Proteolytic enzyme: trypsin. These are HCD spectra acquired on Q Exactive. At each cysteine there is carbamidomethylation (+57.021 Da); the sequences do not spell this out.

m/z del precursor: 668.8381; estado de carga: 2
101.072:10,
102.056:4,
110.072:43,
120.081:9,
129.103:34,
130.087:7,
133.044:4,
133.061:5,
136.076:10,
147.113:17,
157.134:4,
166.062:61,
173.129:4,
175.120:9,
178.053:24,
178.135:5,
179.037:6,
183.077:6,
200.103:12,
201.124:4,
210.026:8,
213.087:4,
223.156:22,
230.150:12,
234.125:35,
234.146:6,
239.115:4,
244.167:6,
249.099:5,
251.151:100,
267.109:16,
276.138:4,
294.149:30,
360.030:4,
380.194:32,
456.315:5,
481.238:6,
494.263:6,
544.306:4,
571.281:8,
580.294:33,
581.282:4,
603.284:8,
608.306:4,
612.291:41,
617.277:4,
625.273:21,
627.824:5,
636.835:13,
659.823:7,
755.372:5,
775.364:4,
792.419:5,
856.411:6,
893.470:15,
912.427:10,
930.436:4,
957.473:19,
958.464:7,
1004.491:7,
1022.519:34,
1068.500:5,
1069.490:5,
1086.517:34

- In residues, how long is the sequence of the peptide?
  Length: 11 residues.

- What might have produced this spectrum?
  1. IHETTFNSIM[Oxidation]K (prob. 99%)

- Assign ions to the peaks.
  251.151: b2; 110.072: immonium H; 612.291: y10²⁺; 129.103: y1-H2O; 1022.519: y9-CH4SO; 1086.517: y9; 580.294: y10-CH4SO²⁺; 380.194: b3; 294.149: y2; 223.156: a2; 957.473: y8; 147.113: y1; 267.109: internal-HE; 893.470: y8-CH4SO; 636.835: parent-CH4SO²⁺; 230.150: y2-CH4SO; 912.427: b8-H2O; 120.081: immonium F; 603.284: y10-H2O²⁺; 659.823: parent-H2O²⁺; 130.087: y1-NH3; 481.238: b4; 494.263: y4; 755.372: y6; 1068.500: y9-H2O; 1069.490: y9-NH3; 249.099: internal-HE-H2O; 930.436: b8; 173.129: internal-SI-CO; 544.306: y5-CH4SO; 102.056: immonium E; 276.138: y2-H2O; 201.124: internal-SI; 239.115: internal-HE-CO; 608.306: y5

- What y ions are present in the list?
  y1, y2, y4, y5, y6, y8, y9 and y10.

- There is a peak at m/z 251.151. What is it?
  Assignment for m/z 251.151: b2, i.e. the first 2 residues (IH), charge 1+.